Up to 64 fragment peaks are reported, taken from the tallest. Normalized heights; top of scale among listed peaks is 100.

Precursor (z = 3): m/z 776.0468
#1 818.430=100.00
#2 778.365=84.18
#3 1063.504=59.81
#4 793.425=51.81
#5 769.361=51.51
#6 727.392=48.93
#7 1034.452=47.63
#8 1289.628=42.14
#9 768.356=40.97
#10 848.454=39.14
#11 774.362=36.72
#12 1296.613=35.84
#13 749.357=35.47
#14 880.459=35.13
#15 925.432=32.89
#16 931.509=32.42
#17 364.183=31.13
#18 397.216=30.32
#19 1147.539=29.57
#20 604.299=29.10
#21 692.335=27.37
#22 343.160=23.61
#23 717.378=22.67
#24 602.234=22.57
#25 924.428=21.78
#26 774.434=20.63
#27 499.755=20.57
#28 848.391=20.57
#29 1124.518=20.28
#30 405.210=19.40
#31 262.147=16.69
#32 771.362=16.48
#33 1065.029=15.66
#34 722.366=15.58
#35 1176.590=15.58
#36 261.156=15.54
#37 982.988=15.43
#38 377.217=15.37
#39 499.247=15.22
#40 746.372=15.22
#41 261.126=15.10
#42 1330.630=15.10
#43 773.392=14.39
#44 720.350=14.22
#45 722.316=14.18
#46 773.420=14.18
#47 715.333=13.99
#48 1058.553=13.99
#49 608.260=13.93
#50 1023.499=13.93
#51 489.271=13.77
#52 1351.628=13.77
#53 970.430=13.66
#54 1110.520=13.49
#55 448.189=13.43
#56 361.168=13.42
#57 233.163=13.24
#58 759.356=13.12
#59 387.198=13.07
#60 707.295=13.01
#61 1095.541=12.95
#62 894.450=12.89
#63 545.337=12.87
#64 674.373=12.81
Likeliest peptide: SIYLDQYISSEFSPPVTSHR (90%)
PTMs: none; Chemical formula: C105H156N26O34; Calculated monoisotopic mass: 2325.1277 Da; Precursor error: -3.9 ppm; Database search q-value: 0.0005; Neutral mass: 2325.119 Da; Residues whose order the peaks leave open: S1-I2, D5-Q6, S9-F12, P14-R20
Fragment annotation: 793.425 y(7) | 397.216 y(7)++ | 880.459 y(8) | 1330.630 y(12) | 722.366 y(13)++ | 925.432 y(16)++ | 1063.504 y(18)++ | 364.183 b(3) | 720.350 b(6)

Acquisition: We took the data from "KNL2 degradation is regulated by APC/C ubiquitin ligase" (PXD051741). The sample was taken from Arabidopsis thaliana. Sample conditions: extract: IgG bead affinity purification, in-gel tryptic digest. Enzyme used for proteolysis: trypsin. Instrument | maXis.